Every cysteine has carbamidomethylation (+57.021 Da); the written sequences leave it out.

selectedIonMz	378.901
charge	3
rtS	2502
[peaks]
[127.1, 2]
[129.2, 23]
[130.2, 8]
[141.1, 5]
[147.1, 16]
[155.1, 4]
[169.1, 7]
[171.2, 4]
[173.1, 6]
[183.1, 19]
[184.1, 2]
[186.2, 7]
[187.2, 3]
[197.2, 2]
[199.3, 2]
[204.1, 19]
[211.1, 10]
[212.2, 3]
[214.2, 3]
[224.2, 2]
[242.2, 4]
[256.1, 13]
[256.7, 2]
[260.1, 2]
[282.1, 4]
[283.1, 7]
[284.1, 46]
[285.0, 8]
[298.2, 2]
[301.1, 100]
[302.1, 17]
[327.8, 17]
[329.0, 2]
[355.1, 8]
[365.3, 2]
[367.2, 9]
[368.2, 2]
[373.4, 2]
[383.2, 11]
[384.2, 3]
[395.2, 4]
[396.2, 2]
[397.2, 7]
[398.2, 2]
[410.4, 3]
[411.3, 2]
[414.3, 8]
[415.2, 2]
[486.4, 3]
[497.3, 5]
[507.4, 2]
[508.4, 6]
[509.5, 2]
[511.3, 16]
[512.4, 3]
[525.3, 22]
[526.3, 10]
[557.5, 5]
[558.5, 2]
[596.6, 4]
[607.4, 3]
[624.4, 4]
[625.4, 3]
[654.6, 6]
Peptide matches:
1. KLPADVPLPGK	confident, 99%
Modified residues: none | Calculated mass: 1133.6808 Da | Cleavages seen: 8 of 10 | From protein: Large ribosomal subunit protein uL3 (rplC, A9W4Q1) | Protein positions: 211-221 | Taxon: Methylorubrum extorquens | Neutral mass: 1133.681 Da
Explained peaks: 129.2 y1-H2O; 147.1 y1; 204.1 y2; 214.2 a2; 242.2 b2; 256.1 y5++; 283.1 y3-H2O; 284.1 y3-NH3; 301.1 y3; 410.4 b4; 414.3 y4; 415.2 y4 isotope; 511.3 y5; 512.4 y5 isotope; 525.3 b5; 526.3 b5 isotope; 624.4 b6

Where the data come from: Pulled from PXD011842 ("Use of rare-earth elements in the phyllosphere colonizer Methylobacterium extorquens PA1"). Sample source (organism): Methylorubrum extorquens PA1. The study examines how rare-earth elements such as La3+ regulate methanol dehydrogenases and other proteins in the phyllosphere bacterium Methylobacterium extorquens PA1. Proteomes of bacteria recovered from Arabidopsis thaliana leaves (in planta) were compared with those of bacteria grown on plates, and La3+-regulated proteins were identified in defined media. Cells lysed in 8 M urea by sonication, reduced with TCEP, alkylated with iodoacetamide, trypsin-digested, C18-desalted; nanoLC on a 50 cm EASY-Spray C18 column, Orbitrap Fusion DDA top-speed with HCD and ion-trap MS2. Sample conditions: strain: PA1; material: bacterial cells. The protein sample was treated with trypsin for digestion. Mass spectrometer Orbitrap Fusion, fragmentation HCD. MS2 resolution: low (0.5 m/z tolerance).